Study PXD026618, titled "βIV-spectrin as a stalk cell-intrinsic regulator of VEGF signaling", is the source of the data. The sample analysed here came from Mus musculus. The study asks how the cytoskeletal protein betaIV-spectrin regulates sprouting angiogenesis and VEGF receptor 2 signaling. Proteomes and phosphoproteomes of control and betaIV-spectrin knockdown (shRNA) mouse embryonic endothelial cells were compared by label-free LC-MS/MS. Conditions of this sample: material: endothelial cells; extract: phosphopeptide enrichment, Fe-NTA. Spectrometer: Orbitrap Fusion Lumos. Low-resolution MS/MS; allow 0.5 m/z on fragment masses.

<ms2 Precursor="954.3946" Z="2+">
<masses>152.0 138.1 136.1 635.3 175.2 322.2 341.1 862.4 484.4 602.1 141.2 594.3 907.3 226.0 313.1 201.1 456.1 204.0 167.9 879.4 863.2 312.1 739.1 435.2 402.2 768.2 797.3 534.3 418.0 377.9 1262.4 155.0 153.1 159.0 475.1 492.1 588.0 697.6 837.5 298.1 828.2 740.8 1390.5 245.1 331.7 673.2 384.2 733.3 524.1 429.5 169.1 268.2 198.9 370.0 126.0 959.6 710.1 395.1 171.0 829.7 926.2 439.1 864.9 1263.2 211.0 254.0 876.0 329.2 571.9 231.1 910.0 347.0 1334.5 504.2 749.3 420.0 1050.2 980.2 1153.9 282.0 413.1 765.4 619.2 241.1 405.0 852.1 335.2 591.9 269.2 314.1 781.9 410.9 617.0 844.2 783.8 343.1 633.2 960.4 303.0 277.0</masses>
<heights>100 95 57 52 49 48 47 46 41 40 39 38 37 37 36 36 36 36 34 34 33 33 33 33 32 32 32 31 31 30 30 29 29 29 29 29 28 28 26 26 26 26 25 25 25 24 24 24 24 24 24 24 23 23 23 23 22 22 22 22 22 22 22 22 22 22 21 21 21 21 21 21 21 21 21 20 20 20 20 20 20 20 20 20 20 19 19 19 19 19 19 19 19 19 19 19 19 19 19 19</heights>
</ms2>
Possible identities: unknown